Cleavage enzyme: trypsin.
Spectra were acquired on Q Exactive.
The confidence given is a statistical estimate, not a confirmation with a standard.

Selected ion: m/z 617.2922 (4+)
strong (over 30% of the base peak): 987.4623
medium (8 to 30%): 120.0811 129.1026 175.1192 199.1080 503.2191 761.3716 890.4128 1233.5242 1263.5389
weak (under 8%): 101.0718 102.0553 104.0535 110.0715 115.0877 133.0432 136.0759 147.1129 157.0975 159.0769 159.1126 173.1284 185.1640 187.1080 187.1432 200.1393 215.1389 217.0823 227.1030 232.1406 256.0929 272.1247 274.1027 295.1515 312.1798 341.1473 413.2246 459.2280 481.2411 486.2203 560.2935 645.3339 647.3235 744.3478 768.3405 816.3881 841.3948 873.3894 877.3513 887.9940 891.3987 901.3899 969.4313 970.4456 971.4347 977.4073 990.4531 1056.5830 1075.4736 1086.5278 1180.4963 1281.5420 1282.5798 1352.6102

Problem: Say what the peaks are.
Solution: 102.06 is Imm-E | 110.07 is Imm-H | 120.08 is Imm-F | 129.10 is a2 | 133.04 is Imm-C(cam) | 157.10 is b2 | 159.08 is internal GT | 175.12 is y1 | 187.14 is internal TL-CO | 199.11 is internal PE-CO | 215.14 is internal TL | 217.08 is internal DT | 227.10 is internal PE | 256.09 is internal GDT-H2O | 272.12 is b3 | 274.10 is internal GDT | 295.15 is y2-NH3 | 312.18 is y2 | 341.15 is internal PEN | 413.22 is y3 | 560.29 is y4 | 647.32 is y5 | 744.35 is y6-NH3 | 761.37 is y6 | 873.39 is y7-NH3 | 890.41 is y7 | 970.45 is y8-NH3 | 987.46 is y8 | 1075.47 is b10 | 1086.53 is y9

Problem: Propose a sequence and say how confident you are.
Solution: VGDTLTRGDC[+57.0215]FGTVPENSFTHR
Estimated probability: 99%

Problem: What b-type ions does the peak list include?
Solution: b2, b3 and b10.